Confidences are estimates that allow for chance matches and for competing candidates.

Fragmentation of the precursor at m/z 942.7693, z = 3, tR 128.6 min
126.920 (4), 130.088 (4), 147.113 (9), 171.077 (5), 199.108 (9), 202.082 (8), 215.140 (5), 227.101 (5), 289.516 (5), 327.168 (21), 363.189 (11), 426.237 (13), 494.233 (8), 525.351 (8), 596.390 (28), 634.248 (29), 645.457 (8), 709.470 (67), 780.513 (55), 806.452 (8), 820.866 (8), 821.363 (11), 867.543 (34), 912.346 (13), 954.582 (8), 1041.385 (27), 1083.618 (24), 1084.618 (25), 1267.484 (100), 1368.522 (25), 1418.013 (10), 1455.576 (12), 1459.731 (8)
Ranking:
- RLAALALASSENSSSTPEEC(+57.02)EEMSEK (0.99)
Molecular formula: C113H188N32O48S2 | Precursor mass error: +5.9 ppm | Bond coverage: 15 of 25 | Protein: Nucleolar protein 56 (NOP56, O00567) | Taxon: Homo sapiens | Precursor neutral mass: 2825.286 Da | Stretches of unproven order: R1-L5, N12-S14, P17-E18, C20-E22, S24-E25
Annotated peaks:
ion	m/z
y10	1267.48
b7	709.47
b8	780.51
b9	867.54
y10^2	634.25
b6	596.39
y8	1041.39
b11+i	1084.62
y11	1368.52
b11	1083.62
y7	912.35
y12	1455.58
y3	363.19
internal TP	199.11
y1	147.11
b10	954.58
y4	494.23
b5	525.35
internal NS	202.08
internal PE	227.10
y1-NH3	130.09

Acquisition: In terms of species, the sample is from Homo sapiens. Sample conditions: strain: HEK293T; material: cells; method: Q Exactive, data-dependent MS/MS. Proteolytic enzyme: trypsin. Dissociation method: HCD.